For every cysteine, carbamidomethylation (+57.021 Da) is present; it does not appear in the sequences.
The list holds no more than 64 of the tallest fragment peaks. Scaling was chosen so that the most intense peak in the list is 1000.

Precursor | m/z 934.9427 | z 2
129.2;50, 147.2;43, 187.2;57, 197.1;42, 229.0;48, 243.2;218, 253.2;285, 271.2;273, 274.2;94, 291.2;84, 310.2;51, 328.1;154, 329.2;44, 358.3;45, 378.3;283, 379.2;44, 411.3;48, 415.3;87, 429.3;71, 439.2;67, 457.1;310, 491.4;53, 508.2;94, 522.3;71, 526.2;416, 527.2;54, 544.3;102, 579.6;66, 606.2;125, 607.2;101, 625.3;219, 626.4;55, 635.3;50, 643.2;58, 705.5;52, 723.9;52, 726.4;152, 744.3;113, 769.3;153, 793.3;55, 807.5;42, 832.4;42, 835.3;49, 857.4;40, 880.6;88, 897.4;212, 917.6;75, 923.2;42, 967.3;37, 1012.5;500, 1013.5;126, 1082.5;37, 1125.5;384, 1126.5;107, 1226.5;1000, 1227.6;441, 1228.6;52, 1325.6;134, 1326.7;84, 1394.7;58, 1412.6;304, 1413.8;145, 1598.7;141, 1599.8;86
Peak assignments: 147.2 (y1), 243.2 (a2), 253.2 (b2-18), 271.2 (b2), 274.2 (y3-17), 291.2 (y3), 310.2 (b3-18), 328.1 (b3), 378.3 (y4), 379.2 (y4 iso1), 429.3 (a4), 439.2 (b4-18), 457.1 (b4), 491.4 (y5), 526.2 (b5-18), 527.2 (b5-18 iso1), 544.3 (b5), 606.2 (y6), 625.3 (b6-18), 626.4 (b6-18 iso1), 643.2 (b6), 726.4 (b7-18), 744.3 (b7), 769.3 (y7), 857.4 (b8), 897.4 (y8), 1012.5 (y9), 1013.5 (y9 iso1), 1082.5 (b10-18), 1125.5 (y10), 1126.5 (y10 iso1), 1226.5 (y11), 1227.6 (y11 iso1), 1325.6 (y12), 1326.7 (y12 iso1), 1394.7 (y13-18), 1412.6 (y13), 1413.8 (y13 iso1), 1598.7 (y15), 1599.8 (y15 iso1)
Likeliest peptide: (+42.01)-VEGESVTLDQYDISGSK, 45%
Precursor neutral mass: 1867.871 Da

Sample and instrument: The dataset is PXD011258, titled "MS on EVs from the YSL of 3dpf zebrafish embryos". The sample was taken from Danio rerio. Sample details: material: extracellular vesicles. enzyme=trypsin. How were the spectra acquired? On LTQ Orbitrap, using HCD. Fragment masses are of low resolution, good to about 0.5 m/z.